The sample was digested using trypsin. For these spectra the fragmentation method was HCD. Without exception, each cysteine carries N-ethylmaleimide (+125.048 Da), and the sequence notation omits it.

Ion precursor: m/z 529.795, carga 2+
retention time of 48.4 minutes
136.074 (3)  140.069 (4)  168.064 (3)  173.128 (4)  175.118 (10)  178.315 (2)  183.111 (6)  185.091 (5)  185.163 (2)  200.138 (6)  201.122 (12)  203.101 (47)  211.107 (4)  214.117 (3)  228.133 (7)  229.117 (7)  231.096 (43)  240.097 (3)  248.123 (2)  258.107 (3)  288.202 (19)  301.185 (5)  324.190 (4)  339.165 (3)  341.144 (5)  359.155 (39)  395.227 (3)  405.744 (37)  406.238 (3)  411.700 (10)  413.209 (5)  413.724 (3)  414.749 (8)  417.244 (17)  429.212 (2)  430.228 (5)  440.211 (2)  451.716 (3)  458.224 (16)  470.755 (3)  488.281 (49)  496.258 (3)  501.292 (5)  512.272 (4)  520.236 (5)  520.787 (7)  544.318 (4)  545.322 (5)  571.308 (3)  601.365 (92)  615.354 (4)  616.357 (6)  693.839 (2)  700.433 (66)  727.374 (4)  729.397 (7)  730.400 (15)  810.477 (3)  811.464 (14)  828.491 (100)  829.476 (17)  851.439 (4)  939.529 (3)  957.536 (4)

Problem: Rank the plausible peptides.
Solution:
* TEQVLAELR, probability 99%

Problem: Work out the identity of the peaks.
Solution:
ion	m/z
y7+	828.491
y5+	601.365
y6+	700.433
y4+	488.281
a2+	203.101
b2+	231.096
b3+	359.155
y7-H2O++	405.744
y2+	288.202
y3+	417.244
b4+	458.224
y7-NH3+	811.464
y1+	175.118
y7++	414.749
precursor-H2O++	520.787
internal-QV	228.133
internal-QV-CO	200.138
y5++	301.185
a4+	430.228
b3-H2O+	341.144
y8+	957.536
internal-EQ	258.107
y7-NH3++	406.238
internal-EQ-H2O	240.097
y7-H2O+	810.477
y8-NH3++	470.755
y8-H2O+	939.529
b5+	571.308
b4-H2O+	440.211